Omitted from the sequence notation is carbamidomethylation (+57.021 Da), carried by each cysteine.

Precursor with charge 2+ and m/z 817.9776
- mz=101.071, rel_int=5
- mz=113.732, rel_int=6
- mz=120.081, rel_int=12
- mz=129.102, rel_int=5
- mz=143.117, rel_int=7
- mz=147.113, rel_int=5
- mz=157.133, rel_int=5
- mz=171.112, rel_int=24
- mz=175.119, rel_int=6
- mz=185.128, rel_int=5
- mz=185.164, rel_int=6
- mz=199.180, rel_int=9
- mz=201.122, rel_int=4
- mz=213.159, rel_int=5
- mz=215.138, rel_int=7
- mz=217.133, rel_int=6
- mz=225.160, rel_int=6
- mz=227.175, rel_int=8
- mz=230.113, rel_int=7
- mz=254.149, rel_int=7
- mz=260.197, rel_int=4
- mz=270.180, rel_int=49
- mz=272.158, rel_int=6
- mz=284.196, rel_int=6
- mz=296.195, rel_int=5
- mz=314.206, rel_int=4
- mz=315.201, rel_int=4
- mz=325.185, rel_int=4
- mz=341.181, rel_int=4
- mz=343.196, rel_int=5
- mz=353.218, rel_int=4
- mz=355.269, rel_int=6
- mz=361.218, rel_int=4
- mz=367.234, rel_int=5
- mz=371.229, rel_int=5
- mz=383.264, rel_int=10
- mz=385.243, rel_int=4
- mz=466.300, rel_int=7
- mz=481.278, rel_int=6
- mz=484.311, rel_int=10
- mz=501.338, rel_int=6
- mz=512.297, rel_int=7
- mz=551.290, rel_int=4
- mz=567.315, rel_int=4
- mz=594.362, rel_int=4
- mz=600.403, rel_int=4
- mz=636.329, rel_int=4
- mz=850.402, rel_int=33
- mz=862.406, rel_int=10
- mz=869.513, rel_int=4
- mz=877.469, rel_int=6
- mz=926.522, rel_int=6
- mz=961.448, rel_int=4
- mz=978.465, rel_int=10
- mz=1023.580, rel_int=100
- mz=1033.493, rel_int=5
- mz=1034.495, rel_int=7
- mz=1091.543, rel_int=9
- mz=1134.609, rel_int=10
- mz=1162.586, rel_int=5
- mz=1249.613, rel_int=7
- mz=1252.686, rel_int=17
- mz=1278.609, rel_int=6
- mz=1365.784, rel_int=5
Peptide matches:
- AVVITQPGGPDVLQLK - 0.99
PTMs: none
Chemical formula: C74H127N19O22
Precursor mass error: +0.2 ppm
Share of listed intensity explained: 60%
Cleavages seen: 11 of 15
Source protein: Enoyl reductase (ER) domain-containing protein (AXG93_620s1240, A0A176VRH3)
Location: 23-38
Stretches of unproven order: A1-V2, G9-D11, L13-Q14
Fragment annotation: 101.07 [imm. Q]; 129.10 [y1-H2O]; 143.12 [a2]; 147.11 [y1]; 171.11 [b2]; 185.16 [int. VI-CO]; 213.16 [int. VI]; 215.14 [int. IT]; 230.11 [int. TQ]; 260.20 [y2]; 270.18 [b3]; 296.20 [int. VIT-H2O]; 314.21 [int. VIT]; 325.19 [int. ITQ-H2O]; 343.20 [int. ITQ]; 355.27 [a4]; 371.23 [y3-NH3]; 383.26 [b4]; 466.30 [b5-H2O]; 484.31 [b5]; 501.34 [y4]; 512.30 [y10++]; 567.32 [y11-H2O++]; 594.36 [b6-H2O]; 600.40 [y5]; 869.51 [y8]; 926.52 [y9]; 1023.58 [y10]; 1134.61 [b12]; 1252.69 [y12]; 1365.78 [y13]

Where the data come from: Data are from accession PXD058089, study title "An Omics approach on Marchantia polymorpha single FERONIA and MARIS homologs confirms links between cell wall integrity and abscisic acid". The sample is from Marchantia polymorpha. Sample details: run type: fraction series; material: thallus with rhizoids; pooled conditions: Tak-1, Tak-2, Mpfer-1, Mpmri-1; extract: strong cation exchange fractionation; fraction: SCX fraction 6. Proteolysis: trypsin. Instrument: Q Exactive Plus (fragmentation by HCD).